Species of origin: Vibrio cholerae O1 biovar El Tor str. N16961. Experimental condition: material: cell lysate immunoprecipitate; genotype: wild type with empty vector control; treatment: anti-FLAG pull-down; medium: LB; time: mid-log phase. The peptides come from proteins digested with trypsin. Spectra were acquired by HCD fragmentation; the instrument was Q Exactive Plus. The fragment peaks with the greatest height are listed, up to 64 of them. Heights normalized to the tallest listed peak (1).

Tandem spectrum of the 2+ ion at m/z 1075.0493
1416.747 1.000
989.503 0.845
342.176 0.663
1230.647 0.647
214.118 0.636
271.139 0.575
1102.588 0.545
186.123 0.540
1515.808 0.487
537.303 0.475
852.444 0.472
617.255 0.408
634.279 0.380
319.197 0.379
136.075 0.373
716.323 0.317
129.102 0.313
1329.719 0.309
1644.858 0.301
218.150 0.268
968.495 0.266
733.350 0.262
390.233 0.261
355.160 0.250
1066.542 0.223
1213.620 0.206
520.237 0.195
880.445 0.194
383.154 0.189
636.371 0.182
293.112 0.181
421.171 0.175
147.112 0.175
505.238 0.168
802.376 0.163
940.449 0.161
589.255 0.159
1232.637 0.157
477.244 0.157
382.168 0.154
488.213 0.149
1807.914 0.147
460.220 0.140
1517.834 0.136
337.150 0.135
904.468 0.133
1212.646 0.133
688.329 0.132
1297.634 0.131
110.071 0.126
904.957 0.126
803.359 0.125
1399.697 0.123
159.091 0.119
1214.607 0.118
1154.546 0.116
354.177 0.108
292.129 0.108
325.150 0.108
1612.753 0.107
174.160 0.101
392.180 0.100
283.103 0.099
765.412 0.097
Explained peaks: y(1) 147.112; y(2) 218.150; y(3) 319.197; y(4) 390.233; y(5) 537.303; y(6) 636.371; y(7) 765.412; y(8) 852.444; y(9) 989.503; y(10) 1102.588; y(11) 1230.647; y(12) 1329.719; y(13) 1416.747; y(14) 1515.808; y(15) 1644.858; y(16) 1807.914; y(16)^2+ 904.468; y(18)^2+ 968.495; b(2) 214.118; b(3) 271.139; b(4) 342.176; b(5) 505.238; b(6) 634.279; b(7) 733.350; y(1)-H2O 129.102; y(11)-H2O 1212.646; y(11)-NH3 1213.620; b(4)-NH3 325.150; b(5)-NH3 488.213; b(6)-NH3 617.255; b(7)-NH3 716.323; b(8)-H2O 802.376; b(8)-NH3 803.359; a(2) 186.123; a(5) 477.244; parent-NH3^2+ 1066.542; int. GAY 292.129; int. YE 293.112; int. YEV 392.180; int. GAYE 421.171; imm. H 110.071; imm. Y 136.075
ID: NVGAYEVSVQLHSEVFATAK
Est. probability: 0.99
Modifications: none | Elemental formula: C96H149N25O31 | Calculated monoisotopic mass: 2148.0851 Da | Cleavages seen: 18 of 19 | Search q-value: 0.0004 | Measured neutral mass: 2148.084 Da